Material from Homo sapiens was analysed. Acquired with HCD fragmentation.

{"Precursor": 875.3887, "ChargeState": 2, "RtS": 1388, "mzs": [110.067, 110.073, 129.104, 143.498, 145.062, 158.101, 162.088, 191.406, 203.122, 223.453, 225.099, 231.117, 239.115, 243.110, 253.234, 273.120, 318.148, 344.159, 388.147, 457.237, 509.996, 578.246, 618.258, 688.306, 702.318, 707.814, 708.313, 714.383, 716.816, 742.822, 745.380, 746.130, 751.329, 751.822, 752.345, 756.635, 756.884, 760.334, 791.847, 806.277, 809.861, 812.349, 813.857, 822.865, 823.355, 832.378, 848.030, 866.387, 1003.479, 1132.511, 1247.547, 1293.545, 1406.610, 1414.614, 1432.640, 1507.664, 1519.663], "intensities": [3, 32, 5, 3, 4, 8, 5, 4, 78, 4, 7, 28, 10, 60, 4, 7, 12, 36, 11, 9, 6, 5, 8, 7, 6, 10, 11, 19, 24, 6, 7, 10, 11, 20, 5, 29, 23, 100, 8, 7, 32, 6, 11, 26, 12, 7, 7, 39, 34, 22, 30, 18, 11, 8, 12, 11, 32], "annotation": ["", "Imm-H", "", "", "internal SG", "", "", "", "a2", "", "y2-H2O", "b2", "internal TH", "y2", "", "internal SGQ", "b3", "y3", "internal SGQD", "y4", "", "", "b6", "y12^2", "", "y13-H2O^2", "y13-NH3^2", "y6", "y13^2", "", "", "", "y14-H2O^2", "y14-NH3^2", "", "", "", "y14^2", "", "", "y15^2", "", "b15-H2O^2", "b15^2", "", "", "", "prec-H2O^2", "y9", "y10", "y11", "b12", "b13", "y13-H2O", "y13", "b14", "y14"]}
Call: MVSGQDESSDKEITHS (near certain)
Mods: none | Calculated mass: 1748.7523 Da | Precursor error: +6.0 ppm | Bonds covered: 12 of 15 | Source protein: Protein DDI1 homolog 1 (DDI1, Q8WTU0) | Location: 372-387 | Taxon: Homo sapiens | Neutral mass: 1748.763 Da